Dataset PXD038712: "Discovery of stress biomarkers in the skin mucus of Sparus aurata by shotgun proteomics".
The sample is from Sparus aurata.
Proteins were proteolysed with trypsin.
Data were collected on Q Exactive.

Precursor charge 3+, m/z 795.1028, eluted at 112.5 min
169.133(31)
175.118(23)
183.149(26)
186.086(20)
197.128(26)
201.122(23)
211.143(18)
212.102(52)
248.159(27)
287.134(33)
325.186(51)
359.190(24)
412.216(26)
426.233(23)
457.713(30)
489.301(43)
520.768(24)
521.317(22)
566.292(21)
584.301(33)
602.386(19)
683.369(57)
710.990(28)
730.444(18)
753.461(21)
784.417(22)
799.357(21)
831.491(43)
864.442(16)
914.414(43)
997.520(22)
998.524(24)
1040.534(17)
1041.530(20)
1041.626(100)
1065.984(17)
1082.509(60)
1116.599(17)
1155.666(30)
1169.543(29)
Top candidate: PVQTSAVTGQASTNPLTQIIQTK
How sure: 0.99
Mass error: +4.7 ppm
Share of listed intensity explained: 67%
Species: Sparus aurata
Order not fixed by the main ion series: P1-V2, S5-A6, G9-A11, S12-T13, P15-L16, I20-Q21, T22-K23
Assigned peaks:
169.133(31) = a2+
175.118(23) = unassigned
183.149(26) = internal PL-CO
186.086(20) = internal GQ
197.128(26) = b2+
201.122(23) = internal VT
211.143(18) = internal PL
212.102(52) = internal NP
248.159(27) = y2+
287.134(33) = internal TGQ
325.186(51) = b3+
359.190(24) = y3-NH3+
412.216(26) = unassigned
426.233(23) = b4+
457.713(30) = unassigned
489.301(43) = y4+
520.768(24) = unassigned
521.317(22) = y9++
566.292(21) = b6-H2O+
584.301(33) = b6+
602.386(19) = y5+
683.369(57) = b7+
710.990(28) = unassigned
730.444(18) = y6+
753.461(21) = unassigned
784.417(22) = b8+
799.357(21) = unassigned
831.491(43) = y7+
864.442(16) = unassigned
914.414(43) = unassigned
997.520(22) = unassigned
998.524(24) = unassigned
1040.534(17) = b11+
1041.530(20) = b11+ M+1
1041.626(100) = y9+
1065.984(17) = unassigned
1082.509(60) = unassigned
1116.599(17) = unassigned
1155.666(30) = y10+
1169.543(29) = unassigned